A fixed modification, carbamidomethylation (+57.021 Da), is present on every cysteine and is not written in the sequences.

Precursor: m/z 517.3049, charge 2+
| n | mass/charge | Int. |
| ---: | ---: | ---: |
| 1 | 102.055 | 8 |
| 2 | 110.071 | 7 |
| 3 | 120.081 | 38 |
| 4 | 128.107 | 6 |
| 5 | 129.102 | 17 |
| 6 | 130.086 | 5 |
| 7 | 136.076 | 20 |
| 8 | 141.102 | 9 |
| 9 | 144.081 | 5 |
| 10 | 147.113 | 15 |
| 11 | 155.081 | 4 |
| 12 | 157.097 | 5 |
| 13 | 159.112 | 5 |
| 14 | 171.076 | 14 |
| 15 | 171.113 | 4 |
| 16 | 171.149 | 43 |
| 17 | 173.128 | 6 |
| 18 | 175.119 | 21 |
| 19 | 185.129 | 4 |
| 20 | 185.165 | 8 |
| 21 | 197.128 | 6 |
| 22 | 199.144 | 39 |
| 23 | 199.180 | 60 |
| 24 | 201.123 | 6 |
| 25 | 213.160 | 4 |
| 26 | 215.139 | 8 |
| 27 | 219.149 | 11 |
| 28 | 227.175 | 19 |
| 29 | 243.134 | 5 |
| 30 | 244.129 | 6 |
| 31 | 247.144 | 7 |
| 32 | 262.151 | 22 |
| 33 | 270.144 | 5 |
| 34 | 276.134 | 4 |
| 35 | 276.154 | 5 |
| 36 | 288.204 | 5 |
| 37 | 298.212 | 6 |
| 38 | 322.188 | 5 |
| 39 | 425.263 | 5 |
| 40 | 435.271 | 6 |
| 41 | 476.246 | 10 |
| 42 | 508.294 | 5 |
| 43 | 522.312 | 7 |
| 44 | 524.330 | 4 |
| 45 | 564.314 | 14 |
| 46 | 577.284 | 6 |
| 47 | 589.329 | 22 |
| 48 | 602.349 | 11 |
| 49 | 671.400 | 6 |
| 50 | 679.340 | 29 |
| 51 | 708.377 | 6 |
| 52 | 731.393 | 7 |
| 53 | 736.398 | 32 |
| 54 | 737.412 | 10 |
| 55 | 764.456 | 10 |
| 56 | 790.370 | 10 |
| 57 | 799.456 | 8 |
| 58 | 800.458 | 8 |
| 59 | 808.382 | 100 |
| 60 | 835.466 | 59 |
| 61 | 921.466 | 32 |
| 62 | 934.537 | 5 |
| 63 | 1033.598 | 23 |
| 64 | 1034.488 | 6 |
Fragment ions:
835.466	y7+
171.149	a2+
199.144	b2+
120.081	Imm-F
736.398	y6+
1033.598	prec+
589.329	y5+
262.151	y2+
175.119	y1+
476.246	y4+
298.212	b3+
934.537	y8+
Leading candidate: VVVFLVDSR - firm
Modified residues: none | Monoisotopic mass: 1032.5968 Da | Precursor error: -1.5 ppm | Explained intensity: 35% | Bonds covered: 7 of 8 | Observed mass: 1032.595 Da | Order taken from the database: V6-D7

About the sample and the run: Sample from Nicotiana benthamiana. Sample details: material: leaf nuclear fractions and isolated Cajal bodies; extract: fluorescence-activated sorted nuclei and particles, crosslink reversed; method: label-free, Orbitrap Exploris 480, top20 HCD; pooled peak list. enzyme=trypsin. Note that fragments of known charge are reported as if singly charged.